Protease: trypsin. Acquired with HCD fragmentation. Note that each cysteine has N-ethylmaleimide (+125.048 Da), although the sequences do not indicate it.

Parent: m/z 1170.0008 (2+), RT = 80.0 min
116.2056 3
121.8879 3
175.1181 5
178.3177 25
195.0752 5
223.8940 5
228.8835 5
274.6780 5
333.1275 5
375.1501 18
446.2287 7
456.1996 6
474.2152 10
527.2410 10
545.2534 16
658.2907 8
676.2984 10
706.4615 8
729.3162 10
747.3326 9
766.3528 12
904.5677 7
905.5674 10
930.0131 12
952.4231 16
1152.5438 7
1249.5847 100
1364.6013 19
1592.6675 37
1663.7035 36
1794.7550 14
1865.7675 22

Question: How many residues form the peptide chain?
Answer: Residue count: 20.

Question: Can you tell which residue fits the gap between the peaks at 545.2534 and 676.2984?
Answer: The observed gap, 131.0450, agrees with the residue mass of methionine (M), 131.0405.

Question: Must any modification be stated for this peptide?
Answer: None to report.

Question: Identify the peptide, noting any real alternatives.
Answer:
1) ATSDVAMACDPSLGECSYLR (99%)

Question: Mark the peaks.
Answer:
175.1181,y_1 +R
766.3528,y_5
952.4231,y_7 +GE
1152.5438,y_9 +SL
1249.5847,y_10 +P
1364.6013,y_11 +D
1592.6675,y_12 +C
1663.7035,y_13 +A
1794.7550,y_14 +M
1865.7675,y_15 +A
375.1501,b_4
474.2152,b_5 +V
545.2534,b_6 +A
676.2984,b_7 +M
747.3326,b_8 +A
527.2410,b_6-H2O
658.2907,b_7-H2O
729.3162,b_8-H2O

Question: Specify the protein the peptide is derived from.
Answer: Capsular associated protein (FGENESH: predicted gene_6.352, A0A0K3CCT8, Rhodotorula toruloides), residues 565 to 584 (other genes whose proteins hold it: 2).